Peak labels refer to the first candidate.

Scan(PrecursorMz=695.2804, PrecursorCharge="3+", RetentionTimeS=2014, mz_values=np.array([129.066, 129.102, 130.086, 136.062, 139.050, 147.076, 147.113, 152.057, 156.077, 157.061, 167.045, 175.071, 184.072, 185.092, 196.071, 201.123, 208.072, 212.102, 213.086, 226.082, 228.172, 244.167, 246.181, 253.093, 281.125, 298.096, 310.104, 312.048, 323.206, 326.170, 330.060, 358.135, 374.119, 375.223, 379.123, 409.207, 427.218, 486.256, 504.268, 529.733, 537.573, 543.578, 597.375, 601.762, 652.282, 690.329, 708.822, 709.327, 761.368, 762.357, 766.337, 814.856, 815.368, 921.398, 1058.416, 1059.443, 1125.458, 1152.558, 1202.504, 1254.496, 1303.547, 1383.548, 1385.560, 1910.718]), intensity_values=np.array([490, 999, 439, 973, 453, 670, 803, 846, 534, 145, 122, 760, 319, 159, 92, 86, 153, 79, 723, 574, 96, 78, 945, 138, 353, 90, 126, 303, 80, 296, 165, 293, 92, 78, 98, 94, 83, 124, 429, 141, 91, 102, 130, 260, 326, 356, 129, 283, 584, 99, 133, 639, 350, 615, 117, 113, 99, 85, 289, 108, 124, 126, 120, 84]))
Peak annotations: 129.102 (y1-H2O), 246.181 (y2), 147.113 (y1), 175.071 (b2), 213.086 (int(PD)), 147.076 (a2), 814.856 (y15²⁺), 921.398 (y8), 761.368 (y7), 130.086 (y1-NH3), 504.268 (y4), 690.329 (y6), 652.282 (y12²⁺), 326.170 (int(PDL)), 358.135 (b4-H3PO4), 1202.504 (y11), 601.762 (y11²⁺), 185.092 (int(PD-CO)), 157.061 (b2-H2O), 529.733 (y9²⁺), 766.337 (y14²⁺), 708.822 (y13²⁺), 1303.547 (y12), 486.256 (y4-H2O), 228.172 (y2-H2O), 374.119 (int(DEE)), 298.096 (int(HC(+57.02))), 427.218 (int(PDLT)), 212.102 (int(NP)), 375.223 (y3)
Candidates, best first:
1. SSS(+79.97)NPDLTGSHC(+57.02)AADEEVK	weak
2. SS(+79.97)SNPDLTGSHC(+57.02)AADEEVK	very weak
3. S(+79.97)SSNPDLTGSHC(+57.02)AADEEVK	very weak
The fragments leave the site open.
Protein: Dedicator of cytokinesis protein 8 (Dock8, Q8C147) | Residues: 903-921 | Protein's organism: Mus musculus | Neutral mass: 2082.819 Da

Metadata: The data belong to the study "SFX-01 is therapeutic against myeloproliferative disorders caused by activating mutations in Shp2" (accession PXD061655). The biological source of the sample is Mus musculus. Sample conditions: material: CD11b+ myeloid bone marrow cells; genotype: Ptpn11 D61G heterozygous; time: 2 h; medium: serum-free medium; extract: TiO2-enriched phosphopeptides. Digestion of the proteins employed trypsin. Acquisition instrument: Q Exactive.